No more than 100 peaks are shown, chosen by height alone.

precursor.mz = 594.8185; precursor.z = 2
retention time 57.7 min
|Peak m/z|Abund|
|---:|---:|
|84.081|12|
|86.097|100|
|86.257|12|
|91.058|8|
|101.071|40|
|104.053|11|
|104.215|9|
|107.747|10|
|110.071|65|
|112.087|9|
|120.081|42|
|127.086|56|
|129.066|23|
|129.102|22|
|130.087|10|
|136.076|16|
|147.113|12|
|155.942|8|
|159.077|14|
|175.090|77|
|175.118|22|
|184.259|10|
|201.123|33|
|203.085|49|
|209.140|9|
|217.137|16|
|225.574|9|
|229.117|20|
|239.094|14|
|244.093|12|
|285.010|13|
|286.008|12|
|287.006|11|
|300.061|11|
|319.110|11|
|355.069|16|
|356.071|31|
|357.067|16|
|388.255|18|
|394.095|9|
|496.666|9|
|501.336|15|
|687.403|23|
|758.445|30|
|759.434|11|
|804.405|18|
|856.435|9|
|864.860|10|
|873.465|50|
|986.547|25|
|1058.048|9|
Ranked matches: {"AMLDAGEIAGLK": 0.99}
Chemical formula: C51H89N13O17S
Mass error: +0.4 ppm
Matched intensity: 43%
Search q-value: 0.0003
Neutral mass: 1187.622 Da
Ion assignments:
immonium K-NH3: 84.08
immonium L/I: 86.10
immonium M: 104.05
y1-H2O: 129.10
y1-NH3: 130.09
y1: 147.11
a2: 175.09
b2: 203.09
internal DAG: 244.09
y4: 388.26
y5: 501.34
y7: 687.40
y8: 758.45
y9-NH3: 856.44
y9: 873.47
y10: 986.55

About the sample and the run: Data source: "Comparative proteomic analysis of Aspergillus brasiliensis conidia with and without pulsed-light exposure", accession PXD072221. The sample originates from Aspergillus brasiliensis CBS 101740. Conditions of this sample: strain: CBS 101740; material: conidia; treatment: untreated control; dose: 0 J/cm2. Proteolysis was carried out with trypsin. MS instrument: Q Exactive HF.